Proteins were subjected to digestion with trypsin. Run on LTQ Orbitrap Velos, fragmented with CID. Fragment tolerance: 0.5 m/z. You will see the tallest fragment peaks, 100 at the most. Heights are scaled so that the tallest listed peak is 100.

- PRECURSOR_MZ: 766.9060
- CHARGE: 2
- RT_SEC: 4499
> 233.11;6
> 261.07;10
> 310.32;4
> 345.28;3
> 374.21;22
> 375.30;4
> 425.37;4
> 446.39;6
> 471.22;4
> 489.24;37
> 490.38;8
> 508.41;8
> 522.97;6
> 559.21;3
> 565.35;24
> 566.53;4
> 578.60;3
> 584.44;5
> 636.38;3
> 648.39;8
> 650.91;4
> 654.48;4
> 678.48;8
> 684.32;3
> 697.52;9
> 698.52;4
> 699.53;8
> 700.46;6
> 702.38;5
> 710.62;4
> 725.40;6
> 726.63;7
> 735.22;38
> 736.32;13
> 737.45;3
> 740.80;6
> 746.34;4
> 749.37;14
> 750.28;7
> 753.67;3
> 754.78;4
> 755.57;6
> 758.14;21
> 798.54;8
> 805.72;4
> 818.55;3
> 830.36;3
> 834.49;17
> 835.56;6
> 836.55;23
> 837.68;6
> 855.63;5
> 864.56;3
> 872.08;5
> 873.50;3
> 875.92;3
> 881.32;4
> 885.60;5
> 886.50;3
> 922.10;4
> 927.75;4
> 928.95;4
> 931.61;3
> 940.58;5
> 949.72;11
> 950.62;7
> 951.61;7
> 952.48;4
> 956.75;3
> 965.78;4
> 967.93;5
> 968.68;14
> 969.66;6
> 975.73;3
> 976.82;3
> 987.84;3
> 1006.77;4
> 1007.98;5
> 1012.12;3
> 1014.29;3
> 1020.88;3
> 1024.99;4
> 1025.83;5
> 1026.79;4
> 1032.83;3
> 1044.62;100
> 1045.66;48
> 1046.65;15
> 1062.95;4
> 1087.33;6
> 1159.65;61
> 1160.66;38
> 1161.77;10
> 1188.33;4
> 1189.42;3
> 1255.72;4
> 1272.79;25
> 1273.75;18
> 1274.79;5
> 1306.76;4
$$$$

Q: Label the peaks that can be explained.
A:
y4: 446.39
y6 +AM: 648.39
y8 +AD: 834.49
y10 +PL: 1044.62
y11 +D: 1159.65
y12 +L: 1272.79
b2 +M(ox)L: 261.07
b3 +L: 374.21
b4 +D: 489.24
b6 +PL: 699.53
b8 +AD: 885.60
b4-H2O: 471.22
a2: 233.11
precursor-H2O++: 758.14
b3 M+1: 375.30
b4 M+1: 490.38
y8 M+1: 835.56
b8 M+1: 886.50
y10 M+1: 1045.66
y11 M+1: 1160.66

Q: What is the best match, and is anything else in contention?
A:
1) M(ox)LLDPLADAMSVIK | 99%

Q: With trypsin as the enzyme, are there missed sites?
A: None were missed.

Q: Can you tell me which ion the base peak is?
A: That's y10 at m/z 1044.62, in other words the last 10 residues (PLADAMSVIK), charge 1+.

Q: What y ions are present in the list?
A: y4, y6, y8, y10, y11 and y12.